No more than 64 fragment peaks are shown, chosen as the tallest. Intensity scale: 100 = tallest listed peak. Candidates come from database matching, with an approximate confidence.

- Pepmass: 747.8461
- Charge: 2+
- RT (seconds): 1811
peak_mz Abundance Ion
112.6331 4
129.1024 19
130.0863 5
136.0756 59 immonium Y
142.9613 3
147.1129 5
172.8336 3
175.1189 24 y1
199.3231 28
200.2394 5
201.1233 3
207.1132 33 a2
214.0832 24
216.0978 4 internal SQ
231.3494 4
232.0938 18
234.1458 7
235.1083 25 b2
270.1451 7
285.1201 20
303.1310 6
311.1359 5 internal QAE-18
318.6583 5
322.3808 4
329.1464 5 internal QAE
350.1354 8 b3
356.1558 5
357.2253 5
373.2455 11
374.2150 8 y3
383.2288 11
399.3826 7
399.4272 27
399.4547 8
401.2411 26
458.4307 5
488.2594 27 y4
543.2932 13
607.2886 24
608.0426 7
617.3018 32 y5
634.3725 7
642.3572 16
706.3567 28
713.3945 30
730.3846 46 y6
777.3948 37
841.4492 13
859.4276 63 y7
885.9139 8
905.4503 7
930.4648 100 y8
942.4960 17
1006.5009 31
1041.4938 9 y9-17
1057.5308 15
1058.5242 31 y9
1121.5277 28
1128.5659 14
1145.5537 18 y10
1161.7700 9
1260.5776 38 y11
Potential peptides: {"YADSQAELENAQR": 0.99}
Monoisotopic mass: 1493.6746 Da | Share of listed intensity explained: 48% | Bond coverage: 10 of 12 | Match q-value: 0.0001 | Order not fixed by the main ion series: Y1-A2, A11-Q12

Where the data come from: In terms of species, the sample is from Schistosoma mansoni. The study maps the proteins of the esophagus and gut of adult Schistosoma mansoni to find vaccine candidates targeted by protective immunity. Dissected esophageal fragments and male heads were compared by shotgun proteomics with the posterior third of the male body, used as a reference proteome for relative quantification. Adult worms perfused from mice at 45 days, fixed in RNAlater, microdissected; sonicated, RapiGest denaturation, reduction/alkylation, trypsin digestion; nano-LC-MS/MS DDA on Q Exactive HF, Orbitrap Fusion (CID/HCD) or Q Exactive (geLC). The sample: material: esophageal fragment; time: adult, 45 days after mouse infection. Protease: trypsin.